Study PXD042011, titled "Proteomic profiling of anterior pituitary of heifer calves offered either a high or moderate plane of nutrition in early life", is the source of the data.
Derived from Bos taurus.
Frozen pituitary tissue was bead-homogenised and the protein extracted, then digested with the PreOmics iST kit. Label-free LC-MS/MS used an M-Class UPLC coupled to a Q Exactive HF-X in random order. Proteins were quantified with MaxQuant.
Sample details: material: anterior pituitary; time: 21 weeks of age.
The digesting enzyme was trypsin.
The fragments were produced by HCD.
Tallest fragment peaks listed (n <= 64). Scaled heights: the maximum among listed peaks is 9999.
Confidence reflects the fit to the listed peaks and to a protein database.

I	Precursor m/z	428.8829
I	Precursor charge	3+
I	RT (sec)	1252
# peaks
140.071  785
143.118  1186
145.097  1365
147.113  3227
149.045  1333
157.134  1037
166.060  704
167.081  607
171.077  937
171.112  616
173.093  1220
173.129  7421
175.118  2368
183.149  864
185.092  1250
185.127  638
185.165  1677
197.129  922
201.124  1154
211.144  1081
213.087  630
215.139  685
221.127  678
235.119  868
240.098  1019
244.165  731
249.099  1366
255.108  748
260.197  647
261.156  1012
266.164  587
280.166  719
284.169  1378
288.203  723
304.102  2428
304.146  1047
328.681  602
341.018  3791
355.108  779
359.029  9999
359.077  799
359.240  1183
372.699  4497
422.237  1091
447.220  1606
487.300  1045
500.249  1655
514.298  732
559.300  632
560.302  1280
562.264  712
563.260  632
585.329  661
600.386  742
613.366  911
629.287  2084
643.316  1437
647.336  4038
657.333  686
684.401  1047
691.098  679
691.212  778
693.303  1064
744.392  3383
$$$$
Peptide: DRLDEPHFGAK [0.90]
Theoretical neutral mass: 1283.6258 Da; Share of listed intensity explained: 12%; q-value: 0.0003; From protein: Protein phosphatase 1L (PPM1L, A5PJZ2); Location: 319-329; Precursor neutral mass: 1283.627 Da
Ion assignments:
147.11 y1
422.24 y4
559.30 y5
328.68 y6^2
500.25 b4
629.29 b5
201.12 y2-NH3
255.11 b2-NH3
Another precursor seems to contribute: IPSIGENK [z=2] - b2 211.14, y2 261.16, y4 447.22, y5 560.30, y6 647.34, y7 744.39